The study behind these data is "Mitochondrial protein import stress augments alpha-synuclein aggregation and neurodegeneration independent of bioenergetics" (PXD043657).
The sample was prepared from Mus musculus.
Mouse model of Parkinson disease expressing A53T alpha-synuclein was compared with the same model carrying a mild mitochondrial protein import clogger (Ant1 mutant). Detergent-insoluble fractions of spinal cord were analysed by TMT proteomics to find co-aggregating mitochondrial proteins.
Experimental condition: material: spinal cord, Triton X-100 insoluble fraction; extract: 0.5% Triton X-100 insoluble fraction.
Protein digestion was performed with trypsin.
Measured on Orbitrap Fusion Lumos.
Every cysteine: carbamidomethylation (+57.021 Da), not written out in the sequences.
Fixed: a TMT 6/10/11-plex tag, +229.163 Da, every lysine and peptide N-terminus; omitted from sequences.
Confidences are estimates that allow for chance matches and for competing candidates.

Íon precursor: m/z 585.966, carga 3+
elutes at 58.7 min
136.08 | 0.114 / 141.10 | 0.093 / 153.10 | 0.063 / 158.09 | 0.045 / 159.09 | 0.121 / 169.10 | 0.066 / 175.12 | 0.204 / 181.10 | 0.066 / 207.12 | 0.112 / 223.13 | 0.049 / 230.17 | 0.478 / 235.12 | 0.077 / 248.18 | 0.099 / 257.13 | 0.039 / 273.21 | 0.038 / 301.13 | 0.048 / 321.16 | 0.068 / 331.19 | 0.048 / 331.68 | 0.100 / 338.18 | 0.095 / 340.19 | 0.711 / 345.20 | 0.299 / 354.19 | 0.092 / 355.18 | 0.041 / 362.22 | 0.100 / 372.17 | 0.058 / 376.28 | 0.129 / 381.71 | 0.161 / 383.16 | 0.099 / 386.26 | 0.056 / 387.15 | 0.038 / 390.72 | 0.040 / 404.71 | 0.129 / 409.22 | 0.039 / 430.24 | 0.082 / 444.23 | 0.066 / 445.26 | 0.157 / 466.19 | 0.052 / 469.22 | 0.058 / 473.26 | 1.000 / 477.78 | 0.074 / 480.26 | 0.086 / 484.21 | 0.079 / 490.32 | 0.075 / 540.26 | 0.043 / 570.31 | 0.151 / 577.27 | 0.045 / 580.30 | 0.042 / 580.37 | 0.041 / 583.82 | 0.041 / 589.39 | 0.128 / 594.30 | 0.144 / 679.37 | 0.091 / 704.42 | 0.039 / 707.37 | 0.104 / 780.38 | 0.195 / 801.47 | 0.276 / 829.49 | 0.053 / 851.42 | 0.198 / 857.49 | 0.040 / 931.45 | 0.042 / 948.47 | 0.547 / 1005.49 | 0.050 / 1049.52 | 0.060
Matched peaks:
175.12,y1 +R
338.18,y2 +Y
409.22,y3 +A
480.26,y4 +A
594.30,y5 +N
780.38,y6 +W
851.42,y7 +A
948.47,y8 +P
1049.52,y9 +T
345.20,b1 +D
473.26,b2 +Q
570.31,b3 +P
707.37,b4 +H
354.19,b4²⁺
404.71,b5²⁺ +T
158.09,y1-NH3
321.16,y2-NH3
577.27,y5-NH3
931.45,y8-NH3
444.23,b6-H2O²⁺
445.26,a2
679.37,a4
580.30,prec-NH3³⁺
141.10,PA-CO internal
169.10,PA internal
207.12,PH-CO internal
235.12,PH internal
257.13,NAA internal
301.13,WN internal
355.18,PAW internal
372.17,AWN internal
469.22,PAWN internal
540.26,PAWNA internal
136.08,immonium Y
159.09,immonium W
230.17,cleaved tag
Leading candidate: DQPHTPAWNAAYR - firm, 99%
PTMs: only the fixed ones | Monoisotopic mass: 1754.8692 Da | Cleavages seen: 12 of 12 | Protein match: Cadherin-2 (Cdh2, P15116) | Position in protein: 409-421 | Species: Mus musculus | Measured neutral mass: 1754.876 Da